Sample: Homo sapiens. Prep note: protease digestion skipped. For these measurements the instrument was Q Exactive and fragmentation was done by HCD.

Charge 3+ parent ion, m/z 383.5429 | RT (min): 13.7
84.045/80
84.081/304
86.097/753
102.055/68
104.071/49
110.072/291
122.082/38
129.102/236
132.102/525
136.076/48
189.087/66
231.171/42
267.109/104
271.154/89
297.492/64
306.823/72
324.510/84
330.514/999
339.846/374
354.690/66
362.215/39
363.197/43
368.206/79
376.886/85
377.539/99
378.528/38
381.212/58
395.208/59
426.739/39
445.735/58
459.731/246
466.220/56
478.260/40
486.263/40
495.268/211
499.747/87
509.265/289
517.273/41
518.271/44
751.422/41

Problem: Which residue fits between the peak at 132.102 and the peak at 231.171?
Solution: The residue matching the gap of 99.069 is valine (V), residue mass 99.068.

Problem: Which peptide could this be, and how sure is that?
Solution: HETKRHEVL, very strong, 98%

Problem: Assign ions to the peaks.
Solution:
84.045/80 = imm E-H2O
84.081/304 = imm K-NH3
86.097/753 = imm L/I
102.055/68 = imm E
104.071/49 = unknown
110.072/291 = imm H
122.082/38 = unknown
129.102/236 = unknown
132.102/525 = y1+
136.076/48 = unknown
189.087/66 = unknown
231.171/42 = y2+
267.109/104 = b2+
271.154/89 = unknown
297.492/64 = unknown
306.823/72 = unknown
324.510/84 = unknown
330.514/999 = unknown
339.846/374 = unknown
354.690/66 = unknown
362.215/39 = unknown
363.197/43 = unknown
368.206/79 = unknown
376.886/85 = unknown
377.539/99 = prec-H2O+++
378.528/38 = unknown
381.212/58 = unknown
395.208/59 = b6++
426.739/39 = unknown
445.735/58 = unknown
459.731/246 = b7++
466.220/56 = unknown
478.260/40 = unknown
486.263/40 = unknown
495.268/211 = unknown
499.747/87 = unknown
509.265/289 = b8++
517.273/41 = unknown
518.271/44 = unknown
751.422/41 = unknown

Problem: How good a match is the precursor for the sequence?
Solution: With a calculated m/z of 383.5439, the error comes to -2.6 ppm.

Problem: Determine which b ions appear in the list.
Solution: b2, b6, b7 and b8.

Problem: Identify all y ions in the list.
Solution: y1 and y2.